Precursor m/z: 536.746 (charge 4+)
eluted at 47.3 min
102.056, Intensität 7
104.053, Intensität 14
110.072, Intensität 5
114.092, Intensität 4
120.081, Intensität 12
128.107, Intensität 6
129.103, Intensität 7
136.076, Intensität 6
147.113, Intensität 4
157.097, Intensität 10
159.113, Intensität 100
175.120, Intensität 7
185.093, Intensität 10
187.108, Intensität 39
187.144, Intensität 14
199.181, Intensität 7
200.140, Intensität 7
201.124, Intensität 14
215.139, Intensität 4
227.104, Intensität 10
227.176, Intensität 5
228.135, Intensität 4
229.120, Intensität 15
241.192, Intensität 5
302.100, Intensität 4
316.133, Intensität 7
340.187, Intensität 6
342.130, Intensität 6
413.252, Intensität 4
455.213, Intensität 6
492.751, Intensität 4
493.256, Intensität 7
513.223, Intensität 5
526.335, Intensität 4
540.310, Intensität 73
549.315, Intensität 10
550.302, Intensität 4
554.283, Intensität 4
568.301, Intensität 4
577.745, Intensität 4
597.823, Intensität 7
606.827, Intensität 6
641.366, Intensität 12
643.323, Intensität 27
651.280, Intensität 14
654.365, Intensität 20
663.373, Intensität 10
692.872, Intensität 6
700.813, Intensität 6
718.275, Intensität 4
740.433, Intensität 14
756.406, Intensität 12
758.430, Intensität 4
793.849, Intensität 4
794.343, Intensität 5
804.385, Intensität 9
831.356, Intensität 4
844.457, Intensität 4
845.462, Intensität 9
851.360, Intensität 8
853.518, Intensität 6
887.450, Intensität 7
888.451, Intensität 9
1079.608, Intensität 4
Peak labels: 102.056 (E immonium), 104.053 (M immonium), 110.072 (H immonium), 120.081 (F immonium), 175.120 (y1), 201.124 (a2), 229.120 (b2), 513.223 (y8^2), 554.283 (b5-18), 577.745 (y9^2), 651.280 (y10^2), 700.813 (y11^2), 718.275 (y5), 831.356 (y6), 851.360 (y14^2)
Putative peptide: VETLEGDVFEGHLMHC[+57.0215]DR - near certain, 99%
Chemical formula: C90H138N26O31S2 | Matched intensity: 18% | Cleavages seen: 9 of 17 | Protein: DUF2642 domain-containing protein (KB449_29935, A0ABT6TS87) | Location: 46-63 | Measured neutral mass: 2142.955 Da

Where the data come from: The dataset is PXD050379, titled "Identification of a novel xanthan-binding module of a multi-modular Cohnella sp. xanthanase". Source organism: Cohnella sp. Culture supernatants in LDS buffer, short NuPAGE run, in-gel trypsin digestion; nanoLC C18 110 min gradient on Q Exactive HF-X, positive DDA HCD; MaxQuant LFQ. Recorded for this sample: strain: 56 VKM B-36720; genome: JAZDQE000000000; material: culture supernatant (secretome); extract: in-gel tryptic digest. The enzyme used for digestion was trypsin. Fragmentation | HCD.